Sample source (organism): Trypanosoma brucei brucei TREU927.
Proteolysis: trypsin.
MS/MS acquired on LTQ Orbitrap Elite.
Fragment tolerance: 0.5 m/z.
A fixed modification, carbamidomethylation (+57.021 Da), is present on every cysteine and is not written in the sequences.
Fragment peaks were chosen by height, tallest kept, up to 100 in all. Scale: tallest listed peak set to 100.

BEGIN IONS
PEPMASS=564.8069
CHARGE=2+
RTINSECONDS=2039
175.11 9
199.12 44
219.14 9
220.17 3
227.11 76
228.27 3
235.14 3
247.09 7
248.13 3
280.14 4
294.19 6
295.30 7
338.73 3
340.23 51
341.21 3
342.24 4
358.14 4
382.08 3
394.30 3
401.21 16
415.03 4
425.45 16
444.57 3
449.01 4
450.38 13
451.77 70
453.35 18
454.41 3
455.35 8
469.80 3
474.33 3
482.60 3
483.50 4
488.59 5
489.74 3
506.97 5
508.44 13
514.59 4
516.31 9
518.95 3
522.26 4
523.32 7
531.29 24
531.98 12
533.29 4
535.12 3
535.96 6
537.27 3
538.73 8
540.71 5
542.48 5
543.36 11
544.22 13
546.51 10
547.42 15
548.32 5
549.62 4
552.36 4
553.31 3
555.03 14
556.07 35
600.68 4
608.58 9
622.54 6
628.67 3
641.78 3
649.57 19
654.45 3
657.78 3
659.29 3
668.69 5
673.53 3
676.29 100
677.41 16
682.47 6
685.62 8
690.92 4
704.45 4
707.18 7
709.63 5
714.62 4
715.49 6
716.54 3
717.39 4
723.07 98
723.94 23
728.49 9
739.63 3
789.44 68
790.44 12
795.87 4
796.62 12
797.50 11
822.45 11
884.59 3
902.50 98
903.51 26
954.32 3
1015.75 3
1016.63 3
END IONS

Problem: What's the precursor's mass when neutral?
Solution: That works out to 1127.599 Da: (m/z − 1.00728) × 2.

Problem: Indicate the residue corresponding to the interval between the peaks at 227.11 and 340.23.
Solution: The gap amounts to 113.12; the matching residue is leucine or isoleucine (L/I) at residue mass 113.08.

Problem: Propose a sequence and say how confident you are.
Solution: ILLLDCPER, 99%

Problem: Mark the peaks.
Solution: 175.11 y1; 199.12 a2; 227.11 b2; 340.23 b3; 401.21 y3; 451.77 y7^2; 453.35 b4; 454.41 b4 iso1; 508.44 y8^2; 544.22 y4-NH3; 556.07 precursor-H2O^2; 659.29 y5-NH3; 676.29 y5; 677.41 y5 iso1; 728.49 b6; 789.44 y6; 790.44 y6 iso1; 902.50 y7; 903.51 y7 iso1